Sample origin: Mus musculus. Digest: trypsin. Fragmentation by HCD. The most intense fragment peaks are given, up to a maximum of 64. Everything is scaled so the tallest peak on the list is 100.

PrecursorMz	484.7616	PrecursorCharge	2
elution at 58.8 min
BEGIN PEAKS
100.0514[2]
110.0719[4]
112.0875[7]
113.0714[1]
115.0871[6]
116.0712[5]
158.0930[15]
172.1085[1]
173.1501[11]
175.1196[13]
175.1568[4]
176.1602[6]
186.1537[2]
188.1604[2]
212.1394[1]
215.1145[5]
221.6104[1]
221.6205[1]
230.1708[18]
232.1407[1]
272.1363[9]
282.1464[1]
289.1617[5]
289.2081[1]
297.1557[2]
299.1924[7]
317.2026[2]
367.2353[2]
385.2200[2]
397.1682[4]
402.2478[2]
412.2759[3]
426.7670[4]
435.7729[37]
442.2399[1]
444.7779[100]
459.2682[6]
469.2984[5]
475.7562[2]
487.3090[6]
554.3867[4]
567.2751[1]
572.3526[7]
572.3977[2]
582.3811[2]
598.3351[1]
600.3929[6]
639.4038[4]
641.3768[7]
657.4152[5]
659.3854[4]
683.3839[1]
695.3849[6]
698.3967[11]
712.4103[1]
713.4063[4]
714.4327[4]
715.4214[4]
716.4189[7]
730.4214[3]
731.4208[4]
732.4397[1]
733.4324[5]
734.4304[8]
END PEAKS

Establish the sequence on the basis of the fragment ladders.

A neutral mass of 967.509 Da follows from the precursor at m/z 484.7616 with charge 2+.

y ladder (C-terminus first), start = water + proton (19.018):
y1 175.1196: +156.1018 = R
y2 232.1407: +57.0211 = G
y3 289.1617: +57.0210 = G
y4 402.2478: +113.0861 = L/I
y5 459.2682: +57.0204 = G
y6 572.3526: +113.0844 = L/I
What remains between the final y ion and the whole peptide (MH+)? 396.16 = S(+79.97) with the terminal +229.16

From the N-terminus, the b series, with one proton (1.007) as its origin:
b1 397.1682: +396.1609 = S(+79.97) with the terminal +229.16
b3 567.2751: +170.1069 = a gap that could be A + V, or G + L/I

The spectrum is assigned to (+229.16)-S(+79.97)LGLGGR, calculated mass 967.505 Da. These steps cannot tell L from I.

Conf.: 99%
Marked peaks:
mz,ion
175.1196,y1
232.1407,y2
289.1617,y3
402.2478,y4
459.2682,y5
572.3526,y6
397.1682,b1
567.2751,b3
158.0930,y1-NH3
215.1145,y2-NH3
272.1363,y3-NH3
385.2200,y4-NH3
442.2399,y5-NH3
412.2759,b2-H3PO4
469.2984,b3-H3PO4
582.3811,b4-H3PO4
639.4038,b5-H3PO4
435.7729,precursor-H3PO4++
475.7562,precursor-H2O++
112.0875,immonium R-NH3
230.1708,cleaved tag